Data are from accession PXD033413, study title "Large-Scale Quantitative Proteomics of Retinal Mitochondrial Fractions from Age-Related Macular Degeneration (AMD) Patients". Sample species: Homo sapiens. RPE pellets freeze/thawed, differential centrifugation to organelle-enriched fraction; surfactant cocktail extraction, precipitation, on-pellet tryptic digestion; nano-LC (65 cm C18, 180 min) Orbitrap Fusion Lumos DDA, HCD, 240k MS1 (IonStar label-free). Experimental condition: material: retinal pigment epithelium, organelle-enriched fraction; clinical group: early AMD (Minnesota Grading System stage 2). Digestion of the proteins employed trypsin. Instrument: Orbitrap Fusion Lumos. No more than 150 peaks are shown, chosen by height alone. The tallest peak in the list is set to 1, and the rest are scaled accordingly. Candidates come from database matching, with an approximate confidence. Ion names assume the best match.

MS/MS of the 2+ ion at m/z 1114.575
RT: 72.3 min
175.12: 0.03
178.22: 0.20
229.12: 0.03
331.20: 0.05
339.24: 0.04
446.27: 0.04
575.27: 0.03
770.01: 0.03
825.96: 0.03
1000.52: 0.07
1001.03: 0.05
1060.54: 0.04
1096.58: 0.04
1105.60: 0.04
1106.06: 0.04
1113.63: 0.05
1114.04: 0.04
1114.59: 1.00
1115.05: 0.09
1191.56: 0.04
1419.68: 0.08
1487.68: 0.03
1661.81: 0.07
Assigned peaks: [(446.27, "y4+"), (1060.54, "y9+"), (1191.56, "y10+"), (1419.68, "y12+"), (1661.81, "y14+"), (1000.52, "y17++"), (229.12, "b2+"), (1106.06, "p-NH3++"), (339.24, "int. PIK"), (1001.03, "y17++ iso1")]
Leading candidate: EVPIKEIVEMNEIEEGKNK (fairly high)
PTMs: none
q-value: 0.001
Precursor neutral mass: 2227.135 Da
Order not fixed by the main ion series: E1-V2, P3-K5, E6-I7, V8-E9, N11-E15, G16-K19